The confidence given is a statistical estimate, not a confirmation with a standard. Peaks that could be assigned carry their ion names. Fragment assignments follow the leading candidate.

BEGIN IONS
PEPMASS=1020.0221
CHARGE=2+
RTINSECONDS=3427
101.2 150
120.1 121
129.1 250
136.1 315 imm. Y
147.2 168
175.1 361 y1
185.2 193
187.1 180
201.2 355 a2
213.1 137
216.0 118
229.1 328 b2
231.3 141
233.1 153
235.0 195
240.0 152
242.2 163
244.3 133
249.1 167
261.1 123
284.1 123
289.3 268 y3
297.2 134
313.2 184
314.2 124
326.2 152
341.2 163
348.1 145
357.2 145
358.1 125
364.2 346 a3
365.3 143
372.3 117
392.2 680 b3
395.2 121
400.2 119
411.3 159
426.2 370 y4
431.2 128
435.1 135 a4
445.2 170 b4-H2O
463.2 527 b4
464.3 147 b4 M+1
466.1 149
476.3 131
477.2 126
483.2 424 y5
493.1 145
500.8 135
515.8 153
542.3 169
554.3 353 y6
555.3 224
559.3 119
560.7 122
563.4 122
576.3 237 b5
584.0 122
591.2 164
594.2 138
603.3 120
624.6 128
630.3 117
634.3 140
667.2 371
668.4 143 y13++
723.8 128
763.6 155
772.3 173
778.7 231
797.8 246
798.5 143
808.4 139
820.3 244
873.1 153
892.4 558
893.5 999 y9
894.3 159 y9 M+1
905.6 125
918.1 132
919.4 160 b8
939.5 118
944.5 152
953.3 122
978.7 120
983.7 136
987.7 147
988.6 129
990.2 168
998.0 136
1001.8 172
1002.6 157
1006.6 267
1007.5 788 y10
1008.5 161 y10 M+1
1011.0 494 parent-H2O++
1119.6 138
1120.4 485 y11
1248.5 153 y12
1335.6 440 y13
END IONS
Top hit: VEYALQSQINPQ(deam)LAGHGGR - 0.55; else VEYALQSQIN(deam)PQLAGHGGR - 0.40
The fragments leave the site open.

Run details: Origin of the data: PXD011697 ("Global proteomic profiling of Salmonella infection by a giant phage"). Species of origin: Salmonella phage SPN3US. Experimental condition: material: cells; medium: M9CA medium with glucose. The protein sample was treated with trypsin for digestion. Instrument used: Orbitrap Fusion Lumos. The fragment scans are low resolution (about ±0.5 m/z).